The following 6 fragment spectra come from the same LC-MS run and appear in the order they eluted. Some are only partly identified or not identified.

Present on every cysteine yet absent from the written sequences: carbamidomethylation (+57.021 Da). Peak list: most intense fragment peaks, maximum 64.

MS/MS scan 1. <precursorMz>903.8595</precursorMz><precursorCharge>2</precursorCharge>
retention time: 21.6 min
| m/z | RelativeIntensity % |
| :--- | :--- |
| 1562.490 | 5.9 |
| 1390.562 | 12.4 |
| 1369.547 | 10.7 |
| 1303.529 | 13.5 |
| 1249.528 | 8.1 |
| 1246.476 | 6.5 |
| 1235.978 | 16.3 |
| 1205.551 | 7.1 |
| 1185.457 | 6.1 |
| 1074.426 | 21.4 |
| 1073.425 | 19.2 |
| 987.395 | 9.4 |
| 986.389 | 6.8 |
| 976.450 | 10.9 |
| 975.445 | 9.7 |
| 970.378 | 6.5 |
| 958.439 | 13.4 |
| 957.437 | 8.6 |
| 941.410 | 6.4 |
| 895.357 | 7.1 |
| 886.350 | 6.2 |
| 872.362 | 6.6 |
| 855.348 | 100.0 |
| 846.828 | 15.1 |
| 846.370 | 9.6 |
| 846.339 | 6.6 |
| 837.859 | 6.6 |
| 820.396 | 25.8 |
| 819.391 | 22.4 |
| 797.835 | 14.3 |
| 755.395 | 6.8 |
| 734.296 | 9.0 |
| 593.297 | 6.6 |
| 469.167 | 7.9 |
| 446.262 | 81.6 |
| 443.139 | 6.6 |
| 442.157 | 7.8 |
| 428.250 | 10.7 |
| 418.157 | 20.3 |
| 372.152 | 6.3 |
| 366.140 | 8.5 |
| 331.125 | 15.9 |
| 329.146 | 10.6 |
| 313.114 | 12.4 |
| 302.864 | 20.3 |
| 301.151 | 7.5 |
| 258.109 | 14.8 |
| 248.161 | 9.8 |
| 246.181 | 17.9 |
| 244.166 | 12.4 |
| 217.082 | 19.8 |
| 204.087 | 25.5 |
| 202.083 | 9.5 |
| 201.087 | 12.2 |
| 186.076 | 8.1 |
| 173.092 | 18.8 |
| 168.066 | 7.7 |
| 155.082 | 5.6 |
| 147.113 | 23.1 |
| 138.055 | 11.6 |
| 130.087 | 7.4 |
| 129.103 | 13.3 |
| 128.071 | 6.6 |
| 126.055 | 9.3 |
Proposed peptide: SENSSTQSS(+79.97)PEM(+15.99)PTTK 95%
Modifications: phosphorylation on S9 and oxidation on M12
Molecular formula: C67H112N19O35PS
Species: Homo sapiens
Precursor neutral mass: 1805.704 Da
Residues whose order the peaks leave open: S1-E2, S5-Q7, P10-E11, P13-T14
Annotated peaks: 129.103 = y1-H2O, 130.087 = y1-NH3, 147.113 = y1, 217.082 = b2, 248.161 = y2, 313.114 = b3-H2O, 331.125 = b3, 418.157 = b4, 428.250 = y4-H2O, 446.262 = y4, 593.297 = y5, 734.296 = b7, 755.395 = y7-CH4SO, 819.391 = y7, 975.445 = y9-H3PO4, 976.450 = y9-H3PO4+i, 986.389 = y8, 987.395 = b10-H3PO4, 1073.425 = y9, 1074.426 = y9+i

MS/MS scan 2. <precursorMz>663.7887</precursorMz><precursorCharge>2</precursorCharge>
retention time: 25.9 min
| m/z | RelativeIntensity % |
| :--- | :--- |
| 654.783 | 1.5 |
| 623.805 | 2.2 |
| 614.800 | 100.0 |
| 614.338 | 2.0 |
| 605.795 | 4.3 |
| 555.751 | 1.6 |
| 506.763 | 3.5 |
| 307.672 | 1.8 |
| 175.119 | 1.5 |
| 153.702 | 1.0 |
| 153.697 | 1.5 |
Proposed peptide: SESLES(+79.97)PRGER 75% / SES(+79.97)LESPRGER 10%
The site of the modification is ambiguous.
Species: Homo sapiens
Precursor neutral mass: 1325.563 Da
Annotated peaks (top candidate): 175.119 = y1, 307.672 = y5^2, 506.763 = y9-H3PO4^2, 555.751 = y9^2, 614.338 = y5, 614.800 = prec-H3PO4^2, 654.783 = prec-H2O^2

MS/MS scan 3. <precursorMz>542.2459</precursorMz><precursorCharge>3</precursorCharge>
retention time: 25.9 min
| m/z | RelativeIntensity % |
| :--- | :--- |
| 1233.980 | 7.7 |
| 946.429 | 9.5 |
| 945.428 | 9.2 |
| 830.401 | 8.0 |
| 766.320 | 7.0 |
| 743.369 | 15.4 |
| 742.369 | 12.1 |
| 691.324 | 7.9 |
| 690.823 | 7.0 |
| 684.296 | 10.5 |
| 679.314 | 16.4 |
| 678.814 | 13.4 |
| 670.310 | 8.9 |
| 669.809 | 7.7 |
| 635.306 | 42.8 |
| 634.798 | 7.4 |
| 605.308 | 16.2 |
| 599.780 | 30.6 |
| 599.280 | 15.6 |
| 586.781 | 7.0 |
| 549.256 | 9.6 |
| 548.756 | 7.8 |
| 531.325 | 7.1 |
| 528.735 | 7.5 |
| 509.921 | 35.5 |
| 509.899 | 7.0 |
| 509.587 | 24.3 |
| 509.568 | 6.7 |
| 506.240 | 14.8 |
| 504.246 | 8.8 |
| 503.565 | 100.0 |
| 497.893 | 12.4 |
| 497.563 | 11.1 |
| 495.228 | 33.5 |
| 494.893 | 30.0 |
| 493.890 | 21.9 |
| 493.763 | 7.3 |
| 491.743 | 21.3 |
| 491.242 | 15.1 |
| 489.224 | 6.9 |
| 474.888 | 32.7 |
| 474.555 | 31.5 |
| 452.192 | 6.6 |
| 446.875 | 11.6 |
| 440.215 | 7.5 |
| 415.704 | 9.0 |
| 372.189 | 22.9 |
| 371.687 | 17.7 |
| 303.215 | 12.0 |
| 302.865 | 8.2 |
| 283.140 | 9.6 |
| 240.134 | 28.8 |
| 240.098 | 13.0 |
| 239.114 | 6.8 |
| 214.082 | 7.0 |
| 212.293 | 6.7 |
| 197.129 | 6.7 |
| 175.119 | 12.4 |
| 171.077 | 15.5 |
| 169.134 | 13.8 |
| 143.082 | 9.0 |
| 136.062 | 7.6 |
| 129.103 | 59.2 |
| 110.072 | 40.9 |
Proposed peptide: KEPVQDDS(+79.97)DLDRK 99%
Modifications: phosphorylation on S8
Molecular formula: C63H106N19O29P
Species: Homo sapiens
Precursor neutral mass: 1623.716 Da
Residues whose order the peaks leave open: K1-E2, P3-D9, L10-D11, R12-K13
Annotated peaks: 129.103 = y1-H2O, 240.134 = b2-H2O, 303.215 = y2, 415.704 = y7-H3PO4^2, 509.587 = prec-H3PO4^3, 509.921 = prec-H3PO4^3+i, 531.325 = y4, 586.781 = y10-H3PO4^2, 635.306 = y11-H3PO4^2, 684.296 = y11^2, 690.823 = b12-H3PO4^2, 691.324 = b12-H3PO4^2+i, 830.401 = y7-H3PO4, 945.428 = y8-H3PO4, 946.429 = y8-H3PO4+i

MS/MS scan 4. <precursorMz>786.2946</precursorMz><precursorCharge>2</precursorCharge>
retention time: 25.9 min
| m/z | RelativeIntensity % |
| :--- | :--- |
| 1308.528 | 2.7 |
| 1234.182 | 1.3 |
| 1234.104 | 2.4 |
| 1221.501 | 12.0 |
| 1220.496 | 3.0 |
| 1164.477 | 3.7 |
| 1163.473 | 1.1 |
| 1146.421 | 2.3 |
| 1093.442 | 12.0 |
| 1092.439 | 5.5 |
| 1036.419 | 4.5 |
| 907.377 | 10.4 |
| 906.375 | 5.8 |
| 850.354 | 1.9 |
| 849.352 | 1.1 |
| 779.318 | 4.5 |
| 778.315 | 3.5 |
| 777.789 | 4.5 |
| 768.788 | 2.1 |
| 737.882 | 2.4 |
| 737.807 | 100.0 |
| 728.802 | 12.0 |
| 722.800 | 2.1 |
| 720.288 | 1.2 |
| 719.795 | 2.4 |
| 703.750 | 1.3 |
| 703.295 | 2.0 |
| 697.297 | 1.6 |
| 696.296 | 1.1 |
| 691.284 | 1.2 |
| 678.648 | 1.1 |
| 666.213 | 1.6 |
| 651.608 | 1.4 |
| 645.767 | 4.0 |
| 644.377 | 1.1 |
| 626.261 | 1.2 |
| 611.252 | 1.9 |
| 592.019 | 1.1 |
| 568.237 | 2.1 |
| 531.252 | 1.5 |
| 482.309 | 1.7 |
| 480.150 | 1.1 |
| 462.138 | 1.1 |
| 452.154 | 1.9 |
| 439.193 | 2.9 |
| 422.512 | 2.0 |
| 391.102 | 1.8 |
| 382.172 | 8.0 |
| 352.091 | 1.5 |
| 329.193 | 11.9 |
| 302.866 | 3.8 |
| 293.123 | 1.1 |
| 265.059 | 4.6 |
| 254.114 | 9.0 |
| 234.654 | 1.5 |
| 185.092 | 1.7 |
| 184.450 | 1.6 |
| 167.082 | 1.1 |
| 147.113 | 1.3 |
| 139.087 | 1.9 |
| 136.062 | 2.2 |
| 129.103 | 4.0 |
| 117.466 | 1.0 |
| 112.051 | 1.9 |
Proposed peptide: S(+79.97)PSGAGEGASCSDGPR 95%
Modifications: phosphorylation on S1
Molecular formula: C56H91N20O29PS
Species: Homo sapiens
Precursor neutral mass: 1570.575 Da
Residues whose order the peaks leave open: S1-P2, G6-E7, S12-D13, G14-R16
Annotated peaks: 167.082 = b2-H3PO4, 254.114 = b3-H3PO4, 265.059 = b2, 329.193 = y3, 352.091 = b3, 382.172 = b5-H3PO4, 391.102 = b4-H2O, 439.193 = b6-H3PO4, 452.154 = a5, 462.138 = b5-H2O, 480.150 = b5, 531.252 = y5, 568.237 = b7-H3PO4, 666.213 = b7, 691.284 = y6, 696.296 = b9-H3PO4, 778.315 = y7, 849.352 = y8, 906.375 = y9, 1092.439 = y11, 1163.473 = y12, 1220.496 = y13

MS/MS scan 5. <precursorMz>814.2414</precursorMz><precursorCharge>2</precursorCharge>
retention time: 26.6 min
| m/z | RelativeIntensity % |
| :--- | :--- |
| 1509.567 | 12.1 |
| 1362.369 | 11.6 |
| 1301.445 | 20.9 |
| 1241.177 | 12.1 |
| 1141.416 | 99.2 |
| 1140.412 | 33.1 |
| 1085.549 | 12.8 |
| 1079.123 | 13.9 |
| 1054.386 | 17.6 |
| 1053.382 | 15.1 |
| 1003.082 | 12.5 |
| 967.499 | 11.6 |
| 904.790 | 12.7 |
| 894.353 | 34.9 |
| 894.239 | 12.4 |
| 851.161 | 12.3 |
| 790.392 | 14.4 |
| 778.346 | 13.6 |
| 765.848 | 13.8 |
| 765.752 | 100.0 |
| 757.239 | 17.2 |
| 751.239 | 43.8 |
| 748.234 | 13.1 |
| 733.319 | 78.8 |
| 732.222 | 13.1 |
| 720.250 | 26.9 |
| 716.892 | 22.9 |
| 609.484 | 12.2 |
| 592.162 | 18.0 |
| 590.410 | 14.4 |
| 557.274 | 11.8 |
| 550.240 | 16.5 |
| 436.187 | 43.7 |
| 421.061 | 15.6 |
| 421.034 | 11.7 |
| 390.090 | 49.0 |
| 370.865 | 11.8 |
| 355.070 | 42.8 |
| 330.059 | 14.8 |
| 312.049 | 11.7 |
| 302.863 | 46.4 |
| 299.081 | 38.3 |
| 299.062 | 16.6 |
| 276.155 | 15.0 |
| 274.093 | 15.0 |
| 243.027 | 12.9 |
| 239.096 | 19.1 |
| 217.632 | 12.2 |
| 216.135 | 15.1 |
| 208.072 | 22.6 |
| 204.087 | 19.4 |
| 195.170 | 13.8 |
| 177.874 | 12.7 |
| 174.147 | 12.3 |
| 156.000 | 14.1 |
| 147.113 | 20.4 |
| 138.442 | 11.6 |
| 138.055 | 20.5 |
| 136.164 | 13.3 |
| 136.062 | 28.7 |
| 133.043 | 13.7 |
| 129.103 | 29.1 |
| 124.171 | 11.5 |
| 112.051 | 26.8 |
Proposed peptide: S(+79.97)CCSCCPAECEK 99%
Modifications: phosphorylation on S1
Molecular formula: C55H91N18O27PS5
Species: Homo sapiens
Precursor neutral mass: 1626.468 Da
Residues whose order the peaks leave open: S1-C3, P7-E9
Annotated peaks: 129.103 = y1-H2O, 133.043 = imm(C(cam)), 147.113 = y1, 276.155 = y2, 390.090 = b3-H3PO4, 436.187 = y3, 733.319 = y6, 894.239 = b7-H3PO4, 1053.382 = y8, 1054.386 = y8+i, 1140.412 = y9

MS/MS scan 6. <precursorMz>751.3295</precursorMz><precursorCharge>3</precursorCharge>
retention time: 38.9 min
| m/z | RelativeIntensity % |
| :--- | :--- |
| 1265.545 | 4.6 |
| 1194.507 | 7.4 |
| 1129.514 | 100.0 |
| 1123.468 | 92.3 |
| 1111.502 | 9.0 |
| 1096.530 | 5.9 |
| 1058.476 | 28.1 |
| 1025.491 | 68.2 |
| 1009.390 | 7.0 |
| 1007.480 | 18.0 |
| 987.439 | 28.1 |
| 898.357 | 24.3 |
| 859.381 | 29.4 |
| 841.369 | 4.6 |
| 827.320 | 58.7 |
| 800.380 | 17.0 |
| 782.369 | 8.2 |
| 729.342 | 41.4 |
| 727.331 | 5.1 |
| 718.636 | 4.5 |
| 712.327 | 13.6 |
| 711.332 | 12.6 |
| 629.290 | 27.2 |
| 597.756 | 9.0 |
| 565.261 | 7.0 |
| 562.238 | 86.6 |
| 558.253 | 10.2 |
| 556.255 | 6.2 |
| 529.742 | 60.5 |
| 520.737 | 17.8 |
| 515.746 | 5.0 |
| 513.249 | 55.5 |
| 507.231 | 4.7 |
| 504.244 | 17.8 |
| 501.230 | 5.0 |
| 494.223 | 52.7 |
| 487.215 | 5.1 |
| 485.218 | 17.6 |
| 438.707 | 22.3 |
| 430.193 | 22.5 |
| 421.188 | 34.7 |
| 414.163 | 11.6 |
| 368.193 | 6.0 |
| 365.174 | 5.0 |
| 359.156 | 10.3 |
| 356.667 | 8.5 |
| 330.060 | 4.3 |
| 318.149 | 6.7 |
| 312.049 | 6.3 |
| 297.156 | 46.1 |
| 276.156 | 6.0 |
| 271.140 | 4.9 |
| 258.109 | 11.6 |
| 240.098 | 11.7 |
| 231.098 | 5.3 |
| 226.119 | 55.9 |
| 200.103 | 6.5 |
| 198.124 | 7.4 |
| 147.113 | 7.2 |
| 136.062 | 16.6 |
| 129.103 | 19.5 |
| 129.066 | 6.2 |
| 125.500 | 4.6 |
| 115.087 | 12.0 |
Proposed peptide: KGEGDAATEQAAPQAPAS(+79.97)SEEK 50% / KGEGDAATEQAAPQAPASS(+79.97)EEK 45%
The site of the modification is ambiguous.
Species: Homo sapiens
Precursor neutral mass: 2250.967 Da
Annotated peaks (top candidate): 129.103 = y1-H2O, 147.113 = y1, 198.124 = PQ-CO internal, 200.103 = QA internal, 226.119 = PQ internal, 231.098 = TE internal, 240.098 = EQ-H2O internal, 258.109 = EQ internal, 271.140 = QAA internal, 276.156 = y2, 297.156 = b3-H2O, 356.667 = b8-H2O^2, 359.156 = TEQ internal, 365.174 = y7-H3PO4^2, 368.193 = QAAP internal, 414.163 = y7^2, 421.188 = b9-H2O^2, 430.193 = b9^2, 485.218 = b10-H2O^2, 487.215 = b5, 494.223 = b10^2, 513.249 = y10-H3PO4^2, 520.737 = b11-H2O^2, 529.742 = b11^2, 556.255 = b12-H2O^2, 558.253 = b6, 562.238 = y10^2, 565.261 = b12^2, 597.756 = y11^2, 629.290 = b7, 712.327 = b8-H2O, 729.342 = y7-H3PO4, 800.380 = y8-H3PO4, 827.320 = y7, 841.369 = b9-H2O, 859.381 = b9, 898.357 = y8, 987.439 = b10, 1009.390 = y9-NH3, 1025.491 = y10-H3PO4, 1058.476 = b11, 1096.530 = y11-H3PO4, 1111.502 = b12-H2O, 1123.468 = y10, 1129.514 = b12, 1194.507 = y11, 1265.545 = y12

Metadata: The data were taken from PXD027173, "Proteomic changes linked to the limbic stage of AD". The sample comes from Homo sapiens. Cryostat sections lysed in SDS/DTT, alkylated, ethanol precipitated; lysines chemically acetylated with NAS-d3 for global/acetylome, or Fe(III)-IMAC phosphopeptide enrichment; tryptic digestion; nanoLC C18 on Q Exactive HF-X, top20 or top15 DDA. Sample details: material: brain tissue, entorhinal cortex; clinical group: Alzheimer's disease (Braak stage III-IV); extract: Fe(III)-IMAC phosphopeptide enrichment. The protease here was trypsin. The fragments were produced by HCD.